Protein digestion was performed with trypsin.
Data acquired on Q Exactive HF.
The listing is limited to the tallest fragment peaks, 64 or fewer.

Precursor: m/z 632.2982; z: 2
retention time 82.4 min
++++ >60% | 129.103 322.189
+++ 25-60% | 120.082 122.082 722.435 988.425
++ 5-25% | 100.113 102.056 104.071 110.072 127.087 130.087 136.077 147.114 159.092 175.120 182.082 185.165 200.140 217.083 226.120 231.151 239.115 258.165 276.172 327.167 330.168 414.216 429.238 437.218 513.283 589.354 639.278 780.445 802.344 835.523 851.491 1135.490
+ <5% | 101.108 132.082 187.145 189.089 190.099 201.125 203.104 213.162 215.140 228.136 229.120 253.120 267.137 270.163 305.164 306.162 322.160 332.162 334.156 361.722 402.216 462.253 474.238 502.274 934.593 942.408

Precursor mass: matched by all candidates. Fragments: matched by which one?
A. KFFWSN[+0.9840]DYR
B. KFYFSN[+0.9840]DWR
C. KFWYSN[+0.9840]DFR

Option C. b and y ion matches: 5 for A, 4 for B and 10 for C.

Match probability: 98%
Identified fragments:
a1 101.11
Imm-F 120.08
Imm-Y 136.08
Imm-W 159.09
y1 175.12
b2-H2O 258.17
b2 276.17
y2-NH3 305.16
y2 322.19
y3 437.22
b3 462.25
y5 639.28
y6 802.34
b7 942.41
y7 988.43
y8 1135.49